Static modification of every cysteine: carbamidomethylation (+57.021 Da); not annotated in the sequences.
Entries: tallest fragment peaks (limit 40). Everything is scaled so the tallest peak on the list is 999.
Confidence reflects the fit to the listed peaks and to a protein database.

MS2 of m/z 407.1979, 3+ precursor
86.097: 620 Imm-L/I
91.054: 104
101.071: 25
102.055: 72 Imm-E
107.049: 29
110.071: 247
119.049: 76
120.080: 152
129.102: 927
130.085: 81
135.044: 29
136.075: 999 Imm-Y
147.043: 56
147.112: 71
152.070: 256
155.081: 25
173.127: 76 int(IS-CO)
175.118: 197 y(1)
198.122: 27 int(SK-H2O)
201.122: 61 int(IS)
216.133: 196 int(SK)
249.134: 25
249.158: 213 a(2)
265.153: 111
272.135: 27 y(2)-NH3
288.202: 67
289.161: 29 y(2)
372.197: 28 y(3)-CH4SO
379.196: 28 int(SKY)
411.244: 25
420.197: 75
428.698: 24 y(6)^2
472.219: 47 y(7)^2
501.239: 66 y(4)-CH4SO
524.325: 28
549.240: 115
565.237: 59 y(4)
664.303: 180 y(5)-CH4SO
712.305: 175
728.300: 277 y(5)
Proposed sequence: YISKYEM[+15.9949]NR (99%)
Molecular formula: C53H82N14O17S | Explained intensity: 54% | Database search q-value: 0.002 | Protein's organism: Bos taurus | Neutral mass: 1218.572 Da | Order not shown by the fragments: Y1-I2, E6-M7

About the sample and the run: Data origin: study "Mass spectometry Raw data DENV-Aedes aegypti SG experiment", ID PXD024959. Organisms in this study: Aedes aegypti and Dengue virus. Proteolysis: trypsin.